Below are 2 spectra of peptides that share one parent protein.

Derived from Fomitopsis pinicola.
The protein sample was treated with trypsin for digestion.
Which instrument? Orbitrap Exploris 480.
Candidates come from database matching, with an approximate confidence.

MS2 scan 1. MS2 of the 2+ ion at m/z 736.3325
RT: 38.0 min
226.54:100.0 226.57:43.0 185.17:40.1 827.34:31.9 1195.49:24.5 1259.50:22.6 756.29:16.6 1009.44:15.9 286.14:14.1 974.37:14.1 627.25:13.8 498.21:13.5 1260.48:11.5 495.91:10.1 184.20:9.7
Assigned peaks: 498.21 (y3 +YC[+57.0215]R) | 627.25 (y4 +E) | 756.29 (y5 +E) | 827.34 (y6 +A) | 974.37 (y7 +M[+15.9949]) | 1259.50 (y10 +GEV) | 1009.44 (y8-CH4SO) | 1195.49 (y10-CH4SO) | 185.17 (a2)
Interpretation: LVGEVM[+15.9949]AEEYC[+57.0215]R
How sure: 0.99

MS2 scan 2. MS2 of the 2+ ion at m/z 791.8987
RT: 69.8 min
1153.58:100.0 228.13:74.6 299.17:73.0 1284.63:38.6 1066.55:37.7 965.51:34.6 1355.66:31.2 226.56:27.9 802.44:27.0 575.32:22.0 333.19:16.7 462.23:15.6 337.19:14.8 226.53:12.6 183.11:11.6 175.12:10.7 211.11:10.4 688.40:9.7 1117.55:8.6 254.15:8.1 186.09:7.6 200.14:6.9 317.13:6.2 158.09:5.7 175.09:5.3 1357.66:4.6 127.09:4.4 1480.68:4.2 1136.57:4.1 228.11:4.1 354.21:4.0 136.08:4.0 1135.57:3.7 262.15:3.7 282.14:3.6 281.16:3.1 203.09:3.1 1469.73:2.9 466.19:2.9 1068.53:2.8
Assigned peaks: 175.12 (y1 +R) | 262.15 (y2 +S) | 333.19 (y3 +A) | 462.23 (y4 +E) | 575.32 (y5 +L) | 688.40 (y6 +I) | 802.44 (y7 +N) | 965.51 (y8 +Y) | 1066.55 (y9 +T) | 1153.58 (y10 +S) | 1284.63 (y11 +M) | 1355.66 (y12 +A) | 228.13 (b2 +LN) | 299.17 (b3 +A) | 158.09 (y1-NH3) | 1135.57 (y10-H2O) | 211.11 (b2-NH3) | 281.16 (b3-H2O) | 282.14 (b3-NH3) | 200.14 (a2) | 175.09 (internal AM-CO) | 186.09 (internal NA) | 203.09 (internal AM) | 317.13 (internal NAM) | 466.19 (internal STYN) | 136.08 (imm. Y) | 1136.57 (y10-H2O iso1)
Interpretation: LNAMSTYNILEASR
How sure: 0.99

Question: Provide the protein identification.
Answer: NAD-binding protein (FOMPIDRAFT_50484, S8F9A1, Fomitopsis schrenkii).

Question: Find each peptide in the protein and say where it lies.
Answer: LNAMSTYNILEASR (119-132), LVGEVMAEEYCR (179-190).

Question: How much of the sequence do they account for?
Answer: 26 of 310 residues, which is 8%.